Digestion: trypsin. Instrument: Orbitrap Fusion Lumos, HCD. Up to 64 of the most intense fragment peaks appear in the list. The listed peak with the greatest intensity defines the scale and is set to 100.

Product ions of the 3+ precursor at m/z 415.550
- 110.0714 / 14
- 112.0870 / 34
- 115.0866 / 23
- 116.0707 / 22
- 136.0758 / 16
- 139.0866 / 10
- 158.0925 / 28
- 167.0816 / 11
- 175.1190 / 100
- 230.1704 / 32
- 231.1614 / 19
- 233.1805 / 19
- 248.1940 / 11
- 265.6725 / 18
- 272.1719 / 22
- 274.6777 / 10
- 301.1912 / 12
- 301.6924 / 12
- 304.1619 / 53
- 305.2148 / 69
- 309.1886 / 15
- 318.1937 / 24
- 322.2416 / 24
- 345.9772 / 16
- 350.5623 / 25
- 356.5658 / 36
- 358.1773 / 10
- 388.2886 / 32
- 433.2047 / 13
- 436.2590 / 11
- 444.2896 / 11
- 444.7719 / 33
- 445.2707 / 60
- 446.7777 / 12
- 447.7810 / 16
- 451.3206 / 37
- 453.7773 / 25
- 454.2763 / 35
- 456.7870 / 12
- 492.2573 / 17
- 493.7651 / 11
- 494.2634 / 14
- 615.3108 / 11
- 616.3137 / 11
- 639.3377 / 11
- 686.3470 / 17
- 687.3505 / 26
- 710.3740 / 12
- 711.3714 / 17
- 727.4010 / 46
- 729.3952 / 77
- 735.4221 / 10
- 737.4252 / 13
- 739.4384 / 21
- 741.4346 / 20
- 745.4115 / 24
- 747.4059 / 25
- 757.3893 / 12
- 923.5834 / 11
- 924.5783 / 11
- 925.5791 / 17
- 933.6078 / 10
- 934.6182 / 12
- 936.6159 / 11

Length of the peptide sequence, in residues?
Length: 7 residues.

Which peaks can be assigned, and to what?
175.1190 y1 +R, 304.1619 y2 +E, 433.2047 y3 +E, 231.1614 b1++ +(tmtpro)-R, 158.0925 y1-NH3, 615.3108 y5-H3PO4, 686.3470 y6-H3PO4, 301.1912 b3-H3PO4++, 112.0870 immonium R-NH3, 305.2148 whole tag

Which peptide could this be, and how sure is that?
{"(tmtpro)-RAS(ph)LEER": 0.99}